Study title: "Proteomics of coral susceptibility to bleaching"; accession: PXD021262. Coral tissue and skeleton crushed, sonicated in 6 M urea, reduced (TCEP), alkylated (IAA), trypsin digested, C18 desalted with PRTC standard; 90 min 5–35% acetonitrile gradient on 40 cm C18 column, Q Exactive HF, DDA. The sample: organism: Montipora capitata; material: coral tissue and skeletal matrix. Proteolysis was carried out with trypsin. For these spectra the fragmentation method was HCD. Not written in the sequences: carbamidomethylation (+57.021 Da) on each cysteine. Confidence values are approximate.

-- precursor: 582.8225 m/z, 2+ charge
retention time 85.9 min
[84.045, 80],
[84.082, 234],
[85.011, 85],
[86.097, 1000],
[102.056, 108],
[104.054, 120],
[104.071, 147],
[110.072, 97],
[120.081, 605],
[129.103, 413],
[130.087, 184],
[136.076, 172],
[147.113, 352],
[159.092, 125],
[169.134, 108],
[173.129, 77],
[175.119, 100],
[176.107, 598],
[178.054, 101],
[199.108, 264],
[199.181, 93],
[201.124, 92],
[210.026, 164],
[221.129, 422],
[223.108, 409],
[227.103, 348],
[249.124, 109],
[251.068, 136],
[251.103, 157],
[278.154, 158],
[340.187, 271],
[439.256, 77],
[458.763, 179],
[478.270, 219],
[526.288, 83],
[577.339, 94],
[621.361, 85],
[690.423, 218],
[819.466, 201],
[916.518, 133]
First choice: FTPELVSIMK (very strong)
Mods: none
Calculated mass: 1163.6260 Da
Precursor mass error: +3.8 ppm
Explained intensity: 70%
Observed mass: 1163.630 Da
Residues the ladder does not order: F1-T2, S7-I8
Labelled peaks: [(147.113, "y1 +K"), (278.154, "y2 +M"), (478.270, "y4 +SI"), (577.339, "y5 +V"), (690.423, "y6 +L"), (819.466, "y7 +E"), (916.518, "y8 +P"), (458.763, "y8^2"), (249.124, "b2 +FT"), (129.103, "y1-H2O"), (130.087, "y1-NH3"), (221.129, "a2"), (173.129, "int SI-CO"), (199.108, "int TP"), (201.124, "int SI"), (227.103, "int PE"), (340.187, "int PEL"), (439.256, "int PELV"), (526.288, "int PELVS"), (84.045, "immonium E-H2O"), (84.082, "immonium K-NH3"), (86.097, "immonium L/I"), (102.056, "immonium E"), (104.054, "immonium M"), (120.081, "immonium F")]